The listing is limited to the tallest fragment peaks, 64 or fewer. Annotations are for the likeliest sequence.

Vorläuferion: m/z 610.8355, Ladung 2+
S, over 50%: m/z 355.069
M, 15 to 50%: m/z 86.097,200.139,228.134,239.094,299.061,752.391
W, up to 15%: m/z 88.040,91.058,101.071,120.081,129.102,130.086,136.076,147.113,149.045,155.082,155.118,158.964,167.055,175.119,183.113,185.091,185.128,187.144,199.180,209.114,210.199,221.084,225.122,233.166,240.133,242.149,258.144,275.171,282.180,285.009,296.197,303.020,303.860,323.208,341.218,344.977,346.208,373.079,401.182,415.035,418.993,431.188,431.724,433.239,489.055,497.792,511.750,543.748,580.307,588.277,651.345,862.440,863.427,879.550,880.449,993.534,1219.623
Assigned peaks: 147.113: y1 +K, 275.171: y2 +Q, 346.208: y3 +A, 433.239: y4 +S, 580.307: y5 +F, 651.345: y6 +A, 752.391: y7 +T, 880.449: y8 +Q, 993.534: y9 +I, 228.134: b2 +NL, 341.218: b3 +I, 129.102: y1-H2O, 130.086: y1-NH3, 258.144: y2-NH3, 862.440: y8-H2O, 863.427: y8-NH3, 431.724: y8-H2O++, 323.208: b3-H2O, 200.139: a2, 242.149: internal IQ, 86.097: immonium L/I, 101.071: immonium Q, 120.081: immonium F
Interpretation: NLIQTAFSAQK (0.99)
PTMs: none | Mass error: +0.3 ppm | Intensity explained: 43% | Bonds covered: 9 of 10 | Protein match: Phasin domain-containing protein (NVIE_001320, A0A060HG24) | Location: 57-67 | Taxon: Nitrososphaera viennensis | Observed mass: 1219.656 Da

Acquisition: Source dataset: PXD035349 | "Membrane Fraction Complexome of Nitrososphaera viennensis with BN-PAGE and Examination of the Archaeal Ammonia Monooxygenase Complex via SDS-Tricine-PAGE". This one is from Nitrososphaera viennensis EN76. The study characterises the membrane protein complexes of the ammonia-oxidizing archaeon Nitrososphaera viennensis to determine the subunit composition of the ammonia monooxygenase (AMO) complex. Membrane proteins from bioreactor-grown cells were separated by blue native PAGE, and gel bands were analysed by proteomics. The main AMO band was further resolved by SDS-Tricine-PAGE, and an AmoC band was digested with trypsin, chymotrypsin or GluC to distinguish AmoC homologs. The sample: strain: EN76; material: membrane fraction; medium: freshwater medium with ammonium chloride and pyruvate; setting: continuous bioreactor culture; extract: n-dodecyl-beta-D-maltoside solubilised membrane proteins, gel bands. Proteolysis was carried out with trypsin. Measurements were performed with Q Exactive HF as the instrument. Fragment peaks have been charge-reduced to 1+ wherever their charge could be determined.